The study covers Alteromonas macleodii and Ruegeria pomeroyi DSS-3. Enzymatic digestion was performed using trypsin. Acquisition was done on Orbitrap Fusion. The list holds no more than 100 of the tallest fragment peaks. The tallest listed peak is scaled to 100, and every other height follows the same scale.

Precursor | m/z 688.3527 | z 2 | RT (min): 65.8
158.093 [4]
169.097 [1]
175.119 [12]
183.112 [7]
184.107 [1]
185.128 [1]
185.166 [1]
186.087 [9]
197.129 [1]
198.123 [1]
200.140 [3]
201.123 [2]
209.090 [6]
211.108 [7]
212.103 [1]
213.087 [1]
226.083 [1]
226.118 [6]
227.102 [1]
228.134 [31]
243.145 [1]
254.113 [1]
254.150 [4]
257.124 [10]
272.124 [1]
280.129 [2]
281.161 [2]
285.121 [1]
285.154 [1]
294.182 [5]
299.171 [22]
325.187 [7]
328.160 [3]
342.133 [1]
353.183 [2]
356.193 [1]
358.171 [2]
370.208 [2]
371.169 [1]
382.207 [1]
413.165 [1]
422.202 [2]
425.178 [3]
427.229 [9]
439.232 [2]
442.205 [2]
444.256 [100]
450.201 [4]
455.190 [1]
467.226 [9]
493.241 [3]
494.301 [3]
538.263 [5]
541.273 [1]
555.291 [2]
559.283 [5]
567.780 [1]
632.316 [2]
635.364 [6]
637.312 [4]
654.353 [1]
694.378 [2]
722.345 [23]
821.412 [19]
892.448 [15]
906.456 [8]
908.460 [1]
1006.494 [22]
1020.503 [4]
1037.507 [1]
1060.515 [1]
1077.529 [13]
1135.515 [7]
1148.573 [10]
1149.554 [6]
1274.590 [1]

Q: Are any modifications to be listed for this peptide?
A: Negative.

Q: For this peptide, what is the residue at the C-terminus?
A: R, that is, arginine.

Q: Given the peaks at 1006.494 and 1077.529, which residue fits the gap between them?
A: It works out to 71.035, which fits alanine (A) (residue mass 71.037).

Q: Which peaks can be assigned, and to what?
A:
158.093  y1-17
169.097  int PA
175.119  y1
186.087  int NA
200.140  a2
211.108  b2-17
213.087  int DP
228.134  b2
257.124  int NAA
281.161  b3-18
285.154  int NAV
299.171  b3
328.160  int AANA
353.183  b4-17
356.193  int ANAV
370.208  b4
371.169  int NAAN
427.229  y4-17
444.256  y4
467.226  b5-17
538.263  b6-17
541.273  y5-18
555.291  b6
559.283  y5
654.353  b7
722.345  y6
821.412  y7
892.448  y8
1006.494  y9
1077.529  y10
1148.573  y11

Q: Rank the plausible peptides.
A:
1. LNAANAVYDPATR | 99%

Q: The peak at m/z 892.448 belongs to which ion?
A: The peak at m/z 892.448 comes from y8, that is, the last 8 residues (AVYDPATR), charge 1+.

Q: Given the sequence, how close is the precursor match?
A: A theoretical m/z of 688.3519 puts the error at +1.2 ppm.

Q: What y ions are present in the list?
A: y1, y4, y5, y6, y7, y8, y9, y10 and y11.